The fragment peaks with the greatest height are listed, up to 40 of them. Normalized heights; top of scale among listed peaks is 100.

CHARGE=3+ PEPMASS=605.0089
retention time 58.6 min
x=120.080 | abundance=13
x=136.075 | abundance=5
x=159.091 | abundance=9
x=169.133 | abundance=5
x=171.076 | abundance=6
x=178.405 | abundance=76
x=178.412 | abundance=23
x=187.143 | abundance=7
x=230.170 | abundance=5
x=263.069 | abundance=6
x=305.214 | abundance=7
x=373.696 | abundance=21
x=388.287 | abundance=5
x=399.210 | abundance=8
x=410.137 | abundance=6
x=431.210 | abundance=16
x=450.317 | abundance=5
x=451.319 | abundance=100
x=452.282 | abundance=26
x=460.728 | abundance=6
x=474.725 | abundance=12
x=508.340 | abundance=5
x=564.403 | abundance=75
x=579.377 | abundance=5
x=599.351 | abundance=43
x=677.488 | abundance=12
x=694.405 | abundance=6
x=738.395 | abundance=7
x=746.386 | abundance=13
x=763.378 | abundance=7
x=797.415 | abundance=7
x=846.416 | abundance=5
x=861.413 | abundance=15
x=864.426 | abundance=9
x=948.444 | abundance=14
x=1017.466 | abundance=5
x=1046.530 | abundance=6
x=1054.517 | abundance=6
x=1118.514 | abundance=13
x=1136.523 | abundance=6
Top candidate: (+304.21)-FFM(+15.99)DSSTLIK(+304.21) (99%)
Molecular formula: C71[13C]14H135N13[15N]4O23S
Mass error: +3.3 ppm
Intensity explained: 58%
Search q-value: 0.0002
Peak assignments:
  451.319 y1
  564.403 y2
  599.351 b2
  452.282 b1
  861.413 b4
  948.444 b5
  746.386 b3
  1118.514 b7-H2O
  120.080 immonium F
  677.488 y3
  797.415 b4-CH4SO
  305.214 cleaved tag
  1136.523 b7
  410.137 int. FM(+15.99)D
  263.069 int. M(+15.99)D
  1017.466 b6-H2O

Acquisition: The sample under study is from Homo sapiens. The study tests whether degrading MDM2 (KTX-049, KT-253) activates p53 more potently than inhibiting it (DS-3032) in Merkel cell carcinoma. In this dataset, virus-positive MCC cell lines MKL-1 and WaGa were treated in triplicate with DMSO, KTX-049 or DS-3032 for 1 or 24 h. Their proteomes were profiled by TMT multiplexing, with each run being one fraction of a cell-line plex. Cleaved with trypsin. Instrument = Orbitrap Fusion Lumos; fragmentation = HCD.